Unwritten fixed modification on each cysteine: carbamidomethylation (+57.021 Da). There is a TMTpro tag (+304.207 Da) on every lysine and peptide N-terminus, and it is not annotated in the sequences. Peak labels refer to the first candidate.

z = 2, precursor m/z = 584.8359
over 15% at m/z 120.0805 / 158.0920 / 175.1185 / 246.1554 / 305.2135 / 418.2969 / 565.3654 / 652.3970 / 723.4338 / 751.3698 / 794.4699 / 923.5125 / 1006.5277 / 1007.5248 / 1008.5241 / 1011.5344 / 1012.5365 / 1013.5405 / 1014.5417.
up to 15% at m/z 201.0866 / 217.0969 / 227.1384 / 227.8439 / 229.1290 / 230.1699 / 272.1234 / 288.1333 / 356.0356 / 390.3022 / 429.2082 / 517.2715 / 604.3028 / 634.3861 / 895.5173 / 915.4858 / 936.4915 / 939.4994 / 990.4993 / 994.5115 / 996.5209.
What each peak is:
- imm. F, 120.0805
- y1-NH3, 158.0920
- y1, 175.1185
- internal-AE, 201.0866
- y2-NH3, 229.1290
- y2, 246.1554
- internal-AAE, 272.1234
- cleaved tag, 305.2135
- a1, 390.3022
- b1, 418.2969
- y4-NH3, 429.2082
- y5, 517.2715
- b2, 565.3654
- y6, 604.3028
- b3-H2O, 634.3861
- b3, 652.3970
- b4, 723.4338
- y7, 751.3698
- b5, 794.4699
- a6, 895.5173
- b6, 923.5125
Putative peptide: LFSAAEAR (prob. 0.99)
Mods: only the fixed ones; Formula: C46[13C]7H86N12[15N]2O15; Calculated monoisotopic mass: 1167.6573 Da; Error: -0.0 ppm; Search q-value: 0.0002; Taxon: Homo sapiens

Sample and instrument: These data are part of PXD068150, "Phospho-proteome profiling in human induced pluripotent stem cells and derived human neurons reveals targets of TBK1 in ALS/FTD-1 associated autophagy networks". The sample analysed here came from Homo sapiens. Cell pellets lysed in guanidine HCl, reduced, alkylated, LysC/trypsin digested, TMTpro 18-plex labelled and pooled; TiO2 phosphopeptide enrichment with flow-through kept; high-pH reversed-phase fractionation; Orbitrap LC-MS/MS with HCD MS2. Conditions of this sample: method: TMTpro 18-plex, Orbitrap HCD MS2. The peptides result from digestion with trypsin. Fragmentation mode: HCD.